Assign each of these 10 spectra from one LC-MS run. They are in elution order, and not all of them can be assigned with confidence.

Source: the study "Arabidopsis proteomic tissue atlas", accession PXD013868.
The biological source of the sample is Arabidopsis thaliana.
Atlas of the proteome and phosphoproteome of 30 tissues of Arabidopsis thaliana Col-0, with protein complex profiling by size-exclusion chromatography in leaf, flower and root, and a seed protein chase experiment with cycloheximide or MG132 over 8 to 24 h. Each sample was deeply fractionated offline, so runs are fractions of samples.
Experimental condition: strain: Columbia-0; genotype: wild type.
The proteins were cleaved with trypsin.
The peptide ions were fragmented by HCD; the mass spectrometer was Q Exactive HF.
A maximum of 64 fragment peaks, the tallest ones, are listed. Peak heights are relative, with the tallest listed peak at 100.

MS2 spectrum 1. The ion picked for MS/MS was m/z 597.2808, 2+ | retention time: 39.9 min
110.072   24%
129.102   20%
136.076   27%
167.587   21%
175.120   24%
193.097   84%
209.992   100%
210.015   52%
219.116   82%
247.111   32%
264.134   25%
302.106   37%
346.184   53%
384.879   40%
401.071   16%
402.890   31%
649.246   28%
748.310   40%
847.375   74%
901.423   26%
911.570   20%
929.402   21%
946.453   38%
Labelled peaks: {"y1+": 175.120, "y5+": 649.246, "y6+": 748.310, "y7+": 847.375, "y8+": 946.453, "b2+": 247.111, "b3+": 346.184, "a2+": 219.116}
Proposed sequence: M[Oxidation]VVVVDDEDR isolated at M+1 - firm
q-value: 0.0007
Order taken from the database: M1-V2, D6-D9

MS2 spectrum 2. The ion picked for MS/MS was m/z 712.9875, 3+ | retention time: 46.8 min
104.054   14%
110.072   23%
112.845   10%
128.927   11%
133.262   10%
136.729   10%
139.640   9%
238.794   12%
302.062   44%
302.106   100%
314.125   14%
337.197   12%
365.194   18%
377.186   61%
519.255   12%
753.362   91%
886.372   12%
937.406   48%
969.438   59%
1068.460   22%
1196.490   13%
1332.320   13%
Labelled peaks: {"y4+": 519.255, "y6+": 753.362, "y6++": 377.186, "y8+": 969.438, "y15++": 886.372, "b4+": 365.194, "b9+": 937.406, "b10+": 1068.460, "a4+": 337.197, "immonium M": 104.054, "immonium H": 110.072}
Proposed sequence: GAVHLDDDNMVSEPHETNR isolated at M+1 - good
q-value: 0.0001
Order taken from the database: G1-H4, L5-N9, S12-E13, P14-H15, E16-R19

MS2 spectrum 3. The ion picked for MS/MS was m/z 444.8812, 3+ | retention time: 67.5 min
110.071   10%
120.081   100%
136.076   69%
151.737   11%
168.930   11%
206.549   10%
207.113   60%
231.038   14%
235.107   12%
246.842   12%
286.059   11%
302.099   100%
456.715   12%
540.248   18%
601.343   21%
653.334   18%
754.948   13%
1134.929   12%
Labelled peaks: no assignments
Proposed sequence: no peptide assigned

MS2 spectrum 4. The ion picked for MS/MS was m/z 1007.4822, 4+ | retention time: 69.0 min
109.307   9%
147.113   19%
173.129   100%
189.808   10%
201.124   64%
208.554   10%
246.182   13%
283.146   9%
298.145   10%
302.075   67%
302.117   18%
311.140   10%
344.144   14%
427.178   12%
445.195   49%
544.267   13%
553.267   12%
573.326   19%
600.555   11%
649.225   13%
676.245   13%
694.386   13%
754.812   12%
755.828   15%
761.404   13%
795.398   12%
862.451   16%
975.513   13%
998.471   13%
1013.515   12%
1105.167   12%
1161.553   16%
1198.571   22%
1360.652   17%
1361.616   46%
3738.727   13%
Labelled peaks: {"y1+": 147.113, "y5+": 573.326, "y7+": 761.404, "y8+": 862.451, "b2+": 201.124, "b4+": 445.195, "b5+": 544.267, "b25++": 1360.652, "b4-H2O+": 427.178, "a2+": 173.129, "internal VED": 344.144}
Proposed sequence: TVEDVGTNNM[Oxidation]ETDTLVSHPENHLVANSELTSTPVTEK isolated at M+2 - tentative

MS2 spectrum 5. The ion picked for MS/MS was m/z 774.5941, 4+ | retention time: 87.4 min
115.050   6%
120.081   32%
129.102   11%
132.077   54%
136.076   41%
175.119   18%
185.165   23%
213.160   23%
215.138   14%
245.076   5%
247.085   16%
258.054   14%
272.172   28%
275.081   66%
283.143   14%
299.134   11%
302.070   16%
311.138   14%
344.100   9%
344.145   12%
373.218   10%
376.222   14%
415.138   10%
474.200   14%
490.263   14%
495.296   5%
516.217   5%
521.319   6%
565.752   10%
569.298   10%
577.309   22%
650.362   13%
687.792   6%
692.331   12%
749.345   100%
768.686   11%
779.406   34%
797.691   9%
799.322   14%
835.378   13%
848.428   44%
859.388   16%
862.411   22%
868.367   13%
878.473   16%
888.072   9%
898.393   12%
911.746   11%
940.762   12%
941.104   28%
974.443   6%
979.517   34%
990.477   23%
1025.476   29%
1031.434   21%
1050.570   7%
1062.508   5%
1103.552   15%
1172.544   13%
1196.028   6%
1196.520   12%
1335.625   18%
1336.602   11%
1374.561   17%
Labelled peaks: {"y1+": 175.119, "y4+": 521.319, "y5+": 650.362, "y6+": 779.406, "y7+": 878.473, "y8+": 979.517, "y8++": 490.263, "y10++": 569.298, "y20+++": 768.686, "y21++": 1196.028, "y21+++": 797.691, "y22+++": 835.378, "y24+++": 888.072, "y25+++": 911.746, "y26+++": 940.762, "b2+": 275.081, "y13-NH3++": 749.345, "b2-NH3+": 258.054, "b3-H2O+": 344.100, "b4-H2O+": 415.138, "a2+": 247.085, "immonium F": 120.081, "immonium Y": 136.076, "y26+++ 13C": 941.104, "y21++ 13C": 1196.520}
Proposed sequence: NC[Carbamidomethyl]SASALSYGHMVDSFDDSATVEEFAKR isolated at M+1 - firm
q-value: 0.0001
Order taken from the database: N1-C2, S5-A6, Y9-D18, S19-A20, F25-K27

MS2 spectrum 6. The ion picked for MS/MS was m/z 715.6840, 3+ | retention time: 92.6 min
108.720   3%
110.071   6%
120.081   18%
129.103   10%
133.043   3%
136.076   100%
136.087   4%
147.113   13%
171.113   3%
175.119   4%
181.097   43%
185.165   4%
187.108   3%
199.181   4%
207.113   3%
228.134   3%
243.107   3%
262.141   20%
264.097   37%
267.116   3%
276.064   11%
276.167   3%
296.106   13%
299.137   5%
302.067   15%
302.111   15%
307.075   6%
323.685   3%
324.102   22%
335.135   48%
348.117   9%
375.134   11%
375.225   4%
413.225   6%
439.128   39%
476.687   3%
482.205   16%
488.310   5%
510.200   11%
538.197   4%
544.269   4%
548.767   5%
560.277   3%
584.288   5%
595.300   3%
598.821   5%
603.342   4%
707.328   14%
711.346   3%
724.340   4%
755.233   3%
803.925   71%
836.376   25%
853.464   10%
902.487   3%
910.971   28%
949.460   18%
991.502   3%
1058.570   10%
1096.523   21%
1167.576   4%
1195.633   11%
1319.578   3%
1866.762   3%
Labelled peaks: {"y1+": 147.113, "y2+": 262.141, "y3+": 375.225, "y4+": 488.310, "y5+": 603.342, "y9+": 1058.570, "y10+": 1195.633, "y14++": 803.925, "y15++": 853.464, "y16++": 910.971, "b2+": 324.102, "b3+": 439.128, "b4+": 538.197, "y1-H2O+": 129.103, "a2+": 296.106, "a4+": 510.200, "internal QV": 228.134, "internal C[Carbamidomethyl]D": 276.064, "internal PNS": 299.137, "internal C[Carbamidomethyl]DV": 375.134, "immonium H": 110.071, "immonium C(cam)": 133.043, "immonium Y": 136.076}
Proposed sequence: YC[Carbamidomethyl]DVPNSIHDLQVDLIDK isolated at M+1 - firm
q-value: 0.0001
Order taken from the database: Y1-C2, P5-I8, D10-V13

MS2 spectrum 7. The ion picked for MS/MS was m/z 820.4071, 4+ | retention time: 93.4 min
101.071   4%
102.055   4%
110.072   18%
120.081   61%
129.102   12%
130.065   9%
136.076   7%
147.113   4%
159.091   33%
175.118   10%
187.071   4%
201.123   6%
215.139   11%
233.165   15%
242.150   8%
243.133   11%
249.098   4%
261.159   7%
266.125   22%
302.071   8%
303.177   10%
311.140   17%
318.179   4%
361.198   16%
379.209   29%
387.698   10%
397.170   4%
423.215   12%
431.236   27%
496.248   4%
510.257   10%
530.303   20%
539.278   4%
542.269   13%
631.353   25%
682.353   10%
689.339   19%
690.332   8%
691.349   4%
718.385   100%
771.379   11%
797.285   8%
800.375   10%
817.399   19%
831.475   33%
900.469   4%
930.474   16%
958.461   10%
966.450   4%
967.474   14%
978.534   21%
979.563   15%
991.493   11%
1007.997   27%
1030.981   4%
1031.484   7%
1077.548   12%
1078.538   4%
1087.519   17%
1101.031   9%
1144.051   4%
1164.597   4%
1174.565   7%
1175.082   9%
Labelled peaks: {"y1+": 147.113, "y3+": 318.179, "y5+": 542.269, "y6+": 689.339, "y7+": 817.399, "y8+": 930.474, "y9+": 1077.548, "y9++": 539.278, "y16++": 966.450, "y17++": 1030.981, "y18++": 1087.519, "y19++": 1144.051, "b2+": 266.125, "b3+": 379.209, "b6+": 691.349, "b9+": 991.493, "b9++": 496.248, "b17++": 958.461, "b18++": 1007.997, "b19++": 1101.031, "b20++": 1174.565, "y1-H2O+": 129.102, "y7-NH3+": 800.375, "b2-NH3+": 249.098, "b3-H2O+": 361.198, "b7-H2O++": 387.698, "b8-H2O++": 423.215, "internal LE-CO": 215.139, "internal FL-CO": 233.165, "internal QI": 242.150, "internal LE": 243.133, "internal FL": 261.159, "immonium Q": 101.071, "immonium E": 102.055, "immonium H": 110.072, "immonium F": 120.081, "immonium W": 159.091, "y17++ 13C": 1031.484}
Proposed sequence: HQIPSQTAQILESHTDEVWFLQFSHNGK isolated at M+1 - firm
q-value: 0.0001
Order taken from the database: H1-Q2, P4-Q6, T7-Q9, S13-E17, S24-H25, N26-G27

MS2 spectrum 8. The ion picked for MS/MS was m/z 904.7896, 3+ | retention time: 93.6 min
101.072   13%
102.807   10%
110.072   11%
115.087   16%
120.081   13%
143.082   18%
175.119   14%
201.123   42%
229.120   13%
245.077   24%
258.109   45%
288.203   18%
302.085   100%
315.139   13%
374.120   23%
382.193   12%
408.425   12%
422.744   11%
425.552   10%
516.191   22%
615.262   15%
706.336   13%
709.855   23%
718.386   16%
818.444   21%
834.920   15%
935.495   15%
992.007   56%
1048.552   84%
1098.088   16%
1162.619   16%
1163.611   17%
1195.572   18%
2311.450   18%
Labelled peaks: {"y1+": 175.119, "y2+": 288.203, "y11++": 709.855, "y13++": 834.920, "y16++": 992.007, "y17++": 1048.552, "y18++": 1098.088, "b2+": 143.082, "b3+": 258.109, "b5+": 516.191, "b6+": 615.262, "a2+": 115.087, "internal SL": 201.123, "internal EV": 229.120, "internal DE": 245.077, "internal DEE": 374.120, "immonium H": 110.072, "immonium F": 120.081}
Proposed sequence: AADEEVLNSLHIRPYTFSYSELR isolated at M+2 - good
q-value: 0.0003
Order taken from the database: N8-L10, H11-I12, R13-E21

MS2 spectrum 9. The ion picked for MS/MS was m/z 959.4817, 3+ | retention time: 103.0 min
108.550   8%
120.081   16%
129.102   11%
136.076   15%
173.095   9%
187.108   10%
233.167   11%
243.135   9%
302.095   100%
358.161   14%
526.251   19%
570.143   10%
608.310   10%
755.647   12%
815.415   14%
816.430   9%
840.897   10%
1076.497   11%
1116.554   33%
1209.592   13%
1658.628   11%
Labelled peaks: {"y20++": 1116.554, "y22++": 1209.592, "b2+": 243.135, "b3+": 358.161, "y1-H2O+": 129.102, "b5-H2O+": 526.251}
Proposed sequence: ELDVSVPLDMSNLQDSAIEEDLSVKK isolated at M+2 - tentative

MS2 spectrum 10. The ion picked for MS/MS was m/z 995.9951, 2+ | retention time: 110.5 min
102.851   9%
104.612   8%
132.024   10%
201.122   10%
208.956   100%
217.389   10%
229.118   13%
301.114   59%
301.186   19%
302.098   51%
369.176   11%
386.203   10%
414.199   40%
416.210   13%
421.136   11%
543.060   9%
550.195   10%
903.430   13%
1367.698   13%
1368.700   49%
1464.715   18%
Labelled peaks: {"y3+": 301.186, "y4+": 416.210, "y8+": 903.430, "y13+": 1464.715, "b3+": 301.114, "b4+": 414.199, "a4+": 386.203, "internal VN[Deamidated]GP": 369.176}
Proposed sequence: ANDILGYDLLDIC[Carbamidomethyl]VN[Deamidated]GPK - good
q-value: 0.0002
Order taken from the database: A1-D3, G6-L10, D11-V14, G16-K18